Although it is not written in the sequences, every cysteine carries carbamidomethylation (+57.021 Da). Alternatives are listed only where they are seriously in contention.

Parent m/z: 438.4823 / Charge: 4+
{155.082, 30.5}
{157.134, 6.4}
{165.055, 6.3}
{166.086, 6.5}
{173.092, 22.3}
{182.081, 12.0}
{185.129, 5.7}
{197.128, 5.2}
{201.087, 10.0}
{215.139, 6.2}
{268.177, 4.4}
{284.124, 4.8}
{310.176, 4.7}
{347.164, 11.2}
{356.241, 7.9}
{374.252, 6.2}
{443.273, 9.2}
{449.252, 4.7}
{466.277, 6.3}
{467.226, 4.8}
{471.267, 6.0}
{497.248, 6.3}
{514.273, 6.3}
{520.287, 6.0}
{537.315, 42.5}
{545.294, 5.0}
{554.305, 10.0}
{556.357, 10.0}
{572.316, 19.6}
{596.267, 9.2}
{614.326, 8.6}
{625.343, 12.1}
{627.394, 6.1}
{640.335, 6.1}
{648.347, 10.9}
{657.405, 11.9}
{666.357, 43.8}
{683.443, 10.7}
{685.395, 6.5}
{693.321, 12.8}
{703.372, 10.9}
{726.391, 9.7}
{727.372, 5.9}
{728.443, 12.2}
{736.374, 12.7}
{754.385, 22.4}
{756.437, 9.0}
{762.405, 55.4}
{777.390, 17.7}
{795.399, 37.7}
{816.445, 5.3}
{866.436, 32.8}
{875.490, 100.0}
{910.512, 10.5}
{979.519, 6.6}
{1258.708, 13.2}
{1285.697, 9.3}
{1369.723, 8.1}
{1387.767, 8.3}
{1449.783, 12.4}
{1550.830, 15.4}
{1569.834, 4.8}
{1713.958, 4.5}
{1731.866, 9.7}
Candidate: EATGRKEIAEEARKY, high
Modifications: none
Elemental formula: C74H123N23O26
Precursor error: -0.5 ppm
Explained intensity: 42%
Bonds covered: 10 of 14
Protein match: Probable aconitate hydratase, mitochondrial (aco-2, P34455)
Location: 305-319
Species: Caenorhabditis elegans
Neutral mass: 1749.900 Da
Residues whose order the peaks leave open: E1-A2, G4-E7
Annotation: {"y(1)": 182.081, "y(2)": 310.176, "y(3)": 466.277, "y(4)": 537.315, "y(5)": 666.357, "y(6)": 795.399, "y(7)": 866.436, "y(8)": 979.519, "y(12)": 1449.783, "y(13)": 1550.830, "b(2)": 201.087, "b(14)": 1569.834, "y(3)-NH3": 449.252, "y(4)-NH3": 520.287, "y(5)-H2O": 648.347, "y(6)-H2O": 777.390, "b(3)-H2O": 284.124, "b(5)-H2O": 497.248, "b(6)-H2O": 625.343, "b(7)-H2O": 754.385, "a(2)": 173.092, "ARK internal": 356.241, "TGRK internal": 443.273, "GRKE internal": 471.267}

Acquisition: The sample was obtained from Caenorhabditis elegans. The protease used was chymotrypsin.